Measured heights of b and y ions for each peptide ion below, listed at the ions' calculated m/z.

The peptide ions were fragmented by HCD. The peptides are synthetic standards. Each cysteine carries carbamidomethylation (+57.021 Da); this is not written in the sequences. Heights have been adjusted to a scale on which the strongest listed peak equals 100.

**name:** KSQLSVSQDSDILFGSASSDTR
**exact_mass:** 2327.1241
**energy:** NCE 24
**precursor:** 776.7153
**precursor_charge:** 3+
- 276.167 ... 17 = y2
- 457.277 ... 11 = b4
- 464.212 ... 15 = y9++
- 478.226 ... 11 = y4
- 520.754 ... 8 = y10++
- 565.258 ... 30 = y5
- 588.281 ... 34 = b11++
- 636.295 ... 27 = y6
- 643.377 ... 13 = b6
- 644.823 ... 27 = b12++
- 701.365 ... 27 = b13++
- 723.327 ... 31 = y7
- 780.348 ... 100 = y8
- 927.417 ... 86 = y9
- 973.495 ... 11 = b9
- 1040.501 ... 35 = y10
- 1060.527 ... 12 = b10
- 1175.554 ... 31 = b11
- 1288.638 ... 24 = b12
- 1401.722 ... 15 = b13

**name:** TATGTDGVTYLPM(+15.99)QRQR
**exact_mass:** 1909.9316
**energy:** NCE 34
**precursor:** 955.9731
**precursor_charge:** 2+
- 173.092 ... 40 = b2
- 175.119 ... 60 = y1
- 274.140 ... 11 = b3
- 303.178 ... 24 = y2
- 587.337 ... 19 = y4
- 604.257 ... 11 = b7
- 682.859 ... 100 = y11++
- 703.326 ... 25 = b8
- 804.373 ... 10 = b9
- 831.425 ... 14 = y6

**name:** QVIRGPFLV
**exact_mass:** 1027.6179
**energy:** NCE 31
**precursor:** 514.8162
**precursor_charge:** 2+
- 118.086 ... 43 = y1
- 228.134 ... 11 = b2
- 231.170 ... 36 = y2
- 326.200 ... 6 = b6++
- 399.735 ... 5 = b7++
- 456.277 ... 14 = b8++
- 497.319 ... 9 = b4
- 554.341 ... 6 = b5
- 688.414 ... 15 = y6
- 798.462 ... 100 = b7
- 801.498 ... 91 = y7
- 900.567 ... 11 = y8
- 911.546 ... 31 = b8

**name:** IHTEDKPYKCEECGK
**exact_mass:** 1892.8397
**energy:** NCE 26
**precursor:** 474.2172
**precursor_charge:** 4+
- 147.113 ... 2 = y1
- 204.134 ... 2 = y2
- 241.124 ... 1 = b4++
- 251.150 ... 37 = b2
- 298.637 ... 1 = b5++
- 352.198 ... 4 = b3
- 362.685 ... 3 = b6++
- 364.165 ... 6 = y3
- 390.835 ... 40 = y9+++
- 391.644 ... 6 = y6++
- 411.211 ... 1 = b7++
- 424.873 ... 1 = b10+++
- 433.534 ... 11 = y10+++
- 455.691 ... 4 = y7++
- 467.887 ... 1 = b11+++
- 471.876 ... 29 = y11+++
- 481.241 ... 8 = b4
- 492.743 ... 1 = b8++
- 493.208 ... 6 = y4
- 510.901 ... 1 = b12+++
- 514.890 ... 2 = y12+++
- 537.223 ... 9 = y8++
- 548.573 ... 100 = y13+++
- 556.790 ... 1 = b9++
- 564.245 ... 1 = b13+++
- 583.252 ... 5 = b14+++
- 585.750 ... 96 = y9++
- 594.259 ... 79 = y14+++
- 596.267 ... 16 = b5
- 622.250 ... 4 = y5
- 636.806 ... 1 = b10++
- 649.797 ... 4 = y10++
- 707.310 ... 9 = y11++
- 724.362 ... 5 = b6
- 765.848 ... 1 = b12++
- 771.832 ... 3 = y12++
- 782.281 ... 6 = y6
- 822.356 ... 3 = y13++
- 910.376 ... 3 = y7
- 1073.439 ... 1 = y8
- 1170.492 ... 1 = y9

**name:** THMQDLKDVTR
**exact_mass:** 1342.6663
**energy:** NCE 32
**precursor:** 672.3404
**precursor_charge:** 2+
- 175.119 ... 19 = y1
- 239.114 ... 100 = b2
- 370.154 ... 37 = b3
- 375.235 ... 29 = y3
- 490.262 ... 11 = y4
- 498.213 ... 6 = b4
- 553.287 ... 21 = y9++
- 613.240 ... 11 = b5
- 618.357 ... 13 = y5
- 621.817 ... 46 = y10++
- 726.324 ... 5 = b6
- 731.441 ... 24 = y6
- 846.468 ... 23 = y7
- 974.527 ... 51 = y8
- 1105.567 ... 100 = y9

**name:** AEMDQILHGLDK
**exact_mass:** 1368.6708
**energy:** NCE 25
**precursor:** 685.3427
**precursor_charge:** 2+
- 147.113 ... 49 = y1
- 201.087 ... 57 = b2
- 262.140 ... 23 = y2
- 432.245 ... 33 = y4
- 447.154 ... 14 = b4
- 569.304 ... 31 = y5
- 585.303 ... 100 = y10++
- 649.824 ... 15 = y11++
- 682.388 ... 33 = y6
- 795.472 ... 15 = y7
- 938.440 ... 18 = b8
- 1038.558 ... 32 = y9
- 1108.546 ... 16 = b10
- 1169.598 ... 26 = y10
- 1223.573 ... 20 = b11

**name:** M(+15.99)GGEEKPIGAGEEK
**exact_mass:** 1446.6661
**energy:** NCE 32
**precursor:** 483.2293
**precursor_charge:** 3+
- 147.113 ... 25 = y1
- 205.064 ... 16 = b2
- 262.086 ... 5 = b3
- 267.132 ... 4 = y5++
- 276.155 ... 23 = y2
- 295.643 ... 1 = y6++
- 391.128 ... 7 = b4
- 400.711 ... 29 = y8++
- 405.198 ... 3 = y3
- 462.219 ... 66 = y4
- 464.759 ... 7 = y9++
- 520.171 ... 6 = b5
- 529.280 ... 4 = y10++
- 533.257 ... 15 = y5
- 590.278 ... 100 = y6
- 622.312 ... 12 = y12++
- 648.266 ... 3 = b6
- 650.823 ... 28 = y13++
- 703.362 ... 26 = y7
- 800.415 ... 65 = y8
- 928.510 ... 2 = y9

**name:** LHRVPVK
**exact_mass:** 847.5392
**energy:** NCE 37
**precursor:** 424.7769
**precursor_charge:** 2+
- 147.113 ... 100 = y1
- 246.181 ... 7 = y2
- 251.150 ... 19 = b2
- 253.664 ... 19 = b4++
- 302.190 ... 54 = b5++
- 343.234 ... 10 = y3
- 368.235 ... 35 = y6++
- 407.251 ... 49 = b3
- 506.320 ... 41 = b4
- 598.404 ... 28 = y5

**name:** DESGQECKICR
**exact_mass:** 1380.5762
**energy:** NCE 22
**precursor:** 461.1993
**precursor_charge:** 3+
- 175.119 ... 1 = y1
- 224.620 ... 1 = y3++
- 245.077 ... 18 = b2
- 288.668 ... 1 = y4++
- 332.109 ... 1 = b3
- 335.150 ... 1 = y2
- 368.683 ... 2 = y5++
- 389.130 ... 1 = b4
- 433.205 ... 2 = y6++
- 448.234 ... 1 = y3
- 497.234 ... 1 = y7++
- 525.745 ... 16 = y8++
- 569.261 ... 100 = y9++
- 576.329 ... 1 = y4
- 633.782 ... 1 = y10++
- 646.231 ... 1 = b6
- 736.359 ... 1 = y5
- 806.262 ... 1 = b7
- 865.402 ... 1 = y6

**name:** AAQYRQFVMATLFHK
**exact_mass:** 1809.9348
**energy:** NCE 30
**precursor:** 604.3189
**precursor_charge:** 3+
- 136.074 ... 100 = Imm-Y
- 143.081 ... 10 = b2
- 147.113 ... 24 = y1
- 271.140 ... 7 = b3
- 284.172 ... 21 = y2
- 323.190 ... 4 = y5++
- 359.685 ... 7 = b6++
- 424.228 ... 9 = y7++
- 431.240 ... 13 = y3
- 433.219 ... 15 = b7++
- 473.763 ... 4 = y8++
- 482.754 ... 11 = b8++
- 544.324 ... 8 = y4
- 548.274 ... 4 = b9++
- 590.305 ... 6 = b5
- 645.372 ... 25 = y5
- 716.409 ... 38 = y6
- 718.363 ... 15 = b6
- 770.908 ... 23 = y12++
- 834.938 ... 23 = y13++
- 847.449 ... 59 = y7
- 865.432 ... 35 = b7
- 870.456 ... 10 = y14++
- 946.518 ... 11 = y8
- 964.500 ... 21 = b8
- 1093.586 ... 9 = y9
- 1095.540 ... 4 = b9